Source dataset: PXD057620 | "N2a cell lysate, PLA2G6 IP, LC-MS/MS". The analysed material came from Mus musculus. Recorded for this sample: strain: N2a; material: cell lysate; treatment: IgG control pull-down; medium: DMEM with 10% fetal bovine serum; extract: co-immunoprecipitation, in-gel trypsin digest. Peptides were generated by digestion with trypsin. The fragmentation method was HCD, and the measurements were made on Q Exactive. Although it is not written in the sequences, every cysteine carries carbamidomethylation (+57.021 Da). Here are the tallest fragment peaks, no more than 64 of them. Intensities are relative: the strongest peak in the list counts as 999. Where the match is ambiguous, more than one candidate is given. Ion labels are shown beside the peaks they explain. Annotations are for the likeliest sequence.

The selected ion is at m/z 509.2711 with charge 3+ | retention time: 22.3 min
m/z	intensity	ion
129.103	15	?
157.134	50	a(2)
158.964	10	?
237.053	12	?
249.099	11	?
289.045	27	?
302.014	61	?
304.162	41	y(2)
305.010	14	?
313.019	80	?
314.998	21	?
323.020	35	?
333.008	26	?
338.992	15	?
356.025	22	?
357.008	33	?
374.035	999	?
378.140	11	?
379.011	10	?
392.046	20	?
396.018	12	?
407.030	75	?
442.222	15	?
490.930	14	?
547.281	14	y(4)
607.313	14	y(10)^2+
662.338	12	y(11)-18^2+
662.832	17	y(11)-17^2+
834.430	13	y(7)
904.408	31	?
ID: AIQHEISSLKDER
Chance of being right: 90%
Other candidates: n/a
Modified residues: none
Chemical formula: C64H108N20O23
Calculated monoisotopic mass: 1524.7896 Da
Protein match: Isoform PLEC-1E,2A of Plectin (Plec, Q9QXS1-11)
Order not shown by the fragments: A1-Q3, H4-I6, S7-L9, K10-D11, E12-R13